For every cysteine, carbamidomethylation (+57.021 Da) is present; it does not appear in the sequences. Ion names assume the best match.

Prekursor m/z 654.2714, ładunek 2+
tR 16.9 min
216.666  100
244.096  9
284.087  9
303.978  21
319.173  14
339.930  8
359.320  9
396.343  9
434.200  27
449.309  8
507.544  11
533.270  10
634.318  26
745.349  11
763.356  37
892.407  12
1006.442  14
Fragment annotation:
319.173	y3 +SGR
434.200	y4 +D
533.270	y5 +V
634.318	y6 +T
763.356	y7 +E
892.407	y8 +E
1006.442	y10 +GG
745.349	y7-H2O
284.087	b3-H2O
244.096	int(GGE)
Proposed sequence: EGDGGEETVDSGR, 99%
PTMs: none | Mass error: +0.7 ppm | Intensity explained: 50% | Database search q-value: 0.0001 | Measured neutral mass: 1306.528 Da

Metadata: Biological source: Danio rerio. Experimental condition: material: photoreceptor outer segments (retina); genotype: bbs1 knockout; time: adult, 5 months; extract: sucrose gradient enriched outer segments. Digestion: trypsin. Recorded with HCD fragmentation (instrument: Q Exactive HF).